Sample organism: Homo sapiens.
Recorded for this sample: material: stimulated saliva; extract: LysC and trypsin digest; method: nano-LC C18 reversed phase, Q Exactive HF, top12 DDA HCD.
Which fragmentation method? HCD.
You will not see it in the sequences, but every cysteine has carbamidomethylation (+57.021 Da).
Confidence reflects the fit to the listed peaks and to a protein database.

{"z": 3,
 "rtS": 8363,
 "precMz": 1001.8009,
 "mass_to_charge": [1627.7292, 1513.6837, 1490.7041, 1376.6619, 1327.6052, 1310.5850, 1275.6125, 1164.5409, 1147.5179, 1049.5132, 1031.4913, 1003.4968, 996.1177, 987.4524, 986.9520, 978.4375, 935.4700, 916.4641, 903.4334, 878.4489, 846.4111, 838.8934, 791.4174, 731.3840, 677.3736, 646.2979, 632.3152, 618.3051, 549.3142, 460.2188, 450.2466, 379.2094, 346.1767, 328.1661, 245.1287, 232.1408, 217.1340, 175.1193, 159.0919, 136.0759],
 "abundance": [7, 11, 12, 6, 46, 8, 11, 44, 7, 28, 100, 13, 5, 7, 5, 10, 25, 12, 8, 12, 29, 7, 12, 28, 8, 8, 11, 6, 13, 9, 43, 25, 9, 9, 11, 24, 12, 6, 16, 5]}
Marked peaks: 175.1193 y1 +R | 232.1408 y2 +G | 379.2094 y3 +F | 450.2466 y4 +A | 549.3142 y5 +V | 677.3736 y6 +Q | 791.4174 y7 +N | 878.4489 y8 +S | 935.4700 y9 +G | 1049.5132 y10 +N | 1164.5409 y11 +D | 1327.6052 y12 +Y | 1513.6837 y13 +W | 1627.7292 y14 +N | 986.9520 y17 2+ +PFT | 632.3152 b5 | 731.3840 b6 +V | 846.4111 b7 +D | 903.4334 b8 +G | 1031.4913 b9 +Q | 1275.6125 b11 +PF | 1376.6619 b12 +T | 1490.7041 b13 +N | 838.8934 b14 2+ +W | 1147.5179 y11-NH3 | 1310.5850 y12-NH3 | 978.4375 y17-NH3 2+ | 1003.4968 a9 | 996.1177 precursor-NH3 3+ | 217.1340 PF-CO internal | 245.1287 PF internal | 328.1661 PFT-H2O internal | 346.1767 PFT internal | 460.2188 PFTN internal | 646.2979 PFTNW internal | 136.0759 imm. Y | 159.0919 imm. W | 987.4524 y17 2+ M+1
Putative peptide: N[Deamidated]FRNVVDGQPFTNWYDNGSNQVAFGR (confidence 50%); else NFRN[Deamidated]VVDGQPFTNWYDNGSNQVAFGR (confidence 45%)
The fragments leave the site open.
Measured neutral mass: 3002.381 Da